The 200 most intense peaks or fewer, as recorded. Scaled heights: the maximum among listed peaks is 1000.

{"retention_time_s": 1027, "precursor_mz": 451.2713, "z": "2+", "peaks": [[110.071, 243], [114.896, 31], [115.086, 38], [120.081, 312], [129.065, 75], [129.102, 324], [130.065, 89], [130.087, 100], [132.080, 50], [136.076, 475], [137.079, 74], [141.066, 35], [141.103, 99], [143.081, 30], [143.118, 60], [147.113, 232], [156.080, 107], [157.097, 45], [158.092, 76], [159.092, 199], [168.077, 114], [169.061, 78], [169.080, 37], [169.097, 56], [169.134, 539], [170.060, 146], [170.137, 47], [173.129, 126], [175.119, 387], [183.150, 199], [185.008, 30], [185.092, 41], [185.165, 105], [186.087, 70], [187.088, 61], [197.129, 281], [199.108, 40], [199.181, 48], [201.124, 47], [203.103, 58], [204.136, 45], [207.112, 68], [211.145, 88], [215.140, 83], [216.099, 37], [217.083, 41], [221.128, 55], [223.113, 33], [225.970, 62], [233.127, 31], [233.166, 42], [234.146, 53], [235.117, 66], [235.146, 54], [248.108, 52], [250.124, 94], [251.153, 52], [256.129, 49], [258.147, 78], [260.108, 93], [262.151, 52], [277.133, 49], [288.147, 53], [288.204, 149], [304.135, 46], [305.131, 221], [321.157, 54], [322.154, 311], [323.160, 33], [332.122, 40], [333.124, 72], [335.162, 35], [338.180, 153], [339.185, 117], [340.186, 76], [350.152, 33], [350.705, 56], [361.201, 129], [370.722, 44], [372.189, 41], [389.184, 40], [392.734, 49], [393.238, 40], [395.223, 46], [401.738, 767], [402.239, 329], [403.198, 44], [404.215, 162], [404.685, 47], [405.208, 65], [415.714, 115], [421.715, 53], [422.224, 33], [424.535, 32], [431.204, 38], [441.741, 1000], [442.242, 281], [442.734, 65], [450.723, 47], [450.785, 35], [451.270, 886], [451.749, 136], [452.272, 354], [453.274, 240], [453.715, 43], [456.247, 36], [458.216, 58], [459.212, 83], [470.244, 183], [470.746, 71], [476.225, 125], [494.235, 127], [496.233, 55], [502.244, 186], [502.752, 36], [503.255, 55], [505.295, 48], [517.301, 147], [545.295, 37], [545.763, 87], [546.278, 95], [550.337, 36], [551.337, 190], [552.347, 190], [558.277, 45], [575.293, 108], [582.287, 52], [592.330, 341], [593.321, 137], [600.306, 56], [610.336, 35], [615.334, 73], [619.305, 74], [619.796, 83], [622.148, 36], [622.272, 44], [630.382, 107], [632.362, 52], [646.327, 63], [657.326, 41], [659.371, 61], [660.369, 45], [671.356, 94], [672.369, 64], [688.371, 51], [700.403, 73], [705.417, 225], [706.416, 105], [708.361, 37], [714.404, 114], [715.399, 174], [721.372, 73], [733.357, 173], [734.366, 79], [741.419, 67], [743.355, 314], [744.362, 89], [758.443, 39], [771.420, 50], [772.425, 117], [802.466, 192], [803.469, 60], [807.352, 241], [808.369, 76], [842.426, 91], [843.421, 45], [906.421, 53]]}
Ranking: {"VPLSASISK": 0.95}
Precursor error: +0.0 ppm
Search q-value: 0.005
Precursor neutral mass: 900.528 Da
Order not shown by the fragments: A5-I7
Interpreted peaks:
- y1, 147.113
- y2, 234.146
- y5, 505.295
- y6, 592.330
- y7, 705.417
- y8, 802.466
- y8^2, 401.738
- b2, 197.129
- y1-18, 129.102
- y1-17, 130.087
- y8-18^2, 392.734
- a2, 169.134
- precursor^2, 451.270
- int(PLSAS), 456.247
- a2 M+1, 170.137
- y8-18^2 M+1, 393.238
- y8^2 M+1, 402.239
- y7 M+1, 706.416
- y8 M+1, 803.469

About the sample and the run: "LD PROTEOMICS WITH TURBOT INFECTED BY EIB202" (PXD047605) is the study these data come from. Sample origin: Scophthalmus maximus. Experimental condition: material: liver lipid droplets; time: 48 hours post-injection; treatment: PBS injection (control). Proteins were subjected to digestion with trypsin. Instrument: Q Exactive HF; fragmentation: HCD.